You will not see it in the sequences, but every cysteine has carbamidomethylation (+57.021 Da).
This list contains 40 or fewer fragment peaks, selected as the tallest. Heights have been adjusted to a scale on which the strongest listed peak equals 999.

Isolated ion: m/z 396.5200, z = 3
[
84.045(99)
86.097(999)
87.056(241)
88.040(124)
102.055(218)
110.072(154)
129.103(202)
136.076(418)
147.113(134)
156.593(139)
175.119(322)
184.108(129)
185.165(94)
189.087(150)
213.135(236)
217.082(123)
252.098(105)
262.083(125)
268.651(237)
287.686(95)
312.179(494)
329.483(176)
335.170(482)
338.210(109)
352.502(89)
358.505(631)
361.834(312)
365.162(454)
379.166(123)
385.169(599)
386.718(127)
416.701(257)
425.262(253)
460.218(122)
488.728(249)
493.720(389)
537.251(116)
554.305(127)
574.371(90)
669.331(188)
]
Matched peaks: y1 +R 175.119, y2 +H 312.179, y2^2+ 156.593, y3 +L 425.262, y3^2+ 213.135, y4 +E 554.305, y5 +D 669.331, y5^2+ 335.170, y6^2+ +Y 416.701, y7^2+ +S 460.218, y8^2+ +G 488.728, y9^2+ +P 537.251, y9^3+ 358.505, y4-18^2+ 268.651, b3-17 252.098, a1 87.056, a2 184.108, immonium E-18 84.045, immonium L/I 86.097, immonium D 88.040, immonium E 102.055, immonium H 110.072, immonium Y 136.076
Ranking:
#1 NPGSYDELHR | 99%
PTMs: none
Elemental formula: C50H74N16O18
Theoretical neutral mass: 1186.5367 Da
Precursor mass error: +1.2 ppm
Intensity explained: 65%
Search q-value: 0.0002
Source protein: Tomm-40 (WBGene00114739, A0A8R1YIK4)
Stretches of unproven order: none

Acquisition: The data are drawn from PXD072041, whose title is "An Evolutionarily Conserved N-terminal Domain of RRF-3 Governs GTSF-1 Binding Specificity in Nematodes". Species in the dataset: Caenorhabditis briggsae and Pristionchus pacificus. The sample: material: whole animals (gravid adults); genotype: wild type; treatment: IgG control (rabbit IgG); time: adult; extract: immunoprecipitation. Protein cleavage by trypsin. Fragmentation: HCD; instrument: Q Exactive Plus.